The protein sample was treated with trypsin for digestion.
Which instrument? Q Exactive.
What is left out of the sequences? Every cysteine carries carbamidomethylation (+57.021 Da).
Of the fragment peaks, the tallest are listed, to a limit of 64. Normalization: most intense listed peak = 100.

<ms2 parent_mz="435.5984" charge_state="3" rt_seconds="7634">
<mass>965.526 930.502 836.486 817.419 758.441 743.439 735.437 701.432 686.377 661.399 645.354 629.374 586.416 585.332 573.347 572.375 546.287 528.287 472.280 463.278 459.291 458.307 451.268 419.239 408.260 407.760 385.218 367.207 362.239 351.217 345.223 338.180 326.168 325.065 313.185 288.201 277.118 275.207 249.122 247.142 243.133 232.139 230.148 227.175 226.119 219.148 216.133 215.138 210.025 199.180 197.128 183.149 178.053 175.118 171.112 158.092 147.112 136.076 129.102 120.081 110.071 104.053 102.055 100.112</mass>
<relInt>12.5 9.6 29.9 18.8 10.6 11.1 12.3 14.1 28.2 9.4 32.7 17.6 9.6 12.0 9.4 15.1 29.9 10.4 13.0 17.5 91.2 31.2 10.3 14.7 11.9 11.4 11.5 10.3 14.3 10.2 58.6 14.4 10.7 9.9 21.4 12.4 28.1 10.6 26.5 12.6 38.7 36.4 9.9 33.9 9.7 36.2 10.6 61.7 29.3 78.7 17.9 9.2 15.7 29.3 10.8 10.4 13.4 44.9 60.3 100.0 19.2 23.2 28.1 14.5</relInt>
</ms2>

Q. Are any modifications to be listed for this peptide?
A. The answer is no.

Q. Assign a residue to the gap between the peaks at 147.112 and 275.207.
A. The spacing comes out at 128.095. That corresponds to lysine (K), residue mass 128.095.

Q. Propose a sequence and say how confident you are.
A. LLLETYLPSKK (99%)

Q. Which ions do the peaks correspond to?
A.
102.055,imm. E
129.102,y1-H2O
136.076,imm. Y
147.112,y1
199.180,a2
227.175,b2
230.148,y4²⁺
275.207,y2
313.185,internal PSK
362.239,y3
459.291,y4
572.375,y5
735.437,y6
836.486,y7
965.526,y8

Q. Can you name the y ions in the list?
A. y1, y2, y3, y4, y5, y6, y7 and y8.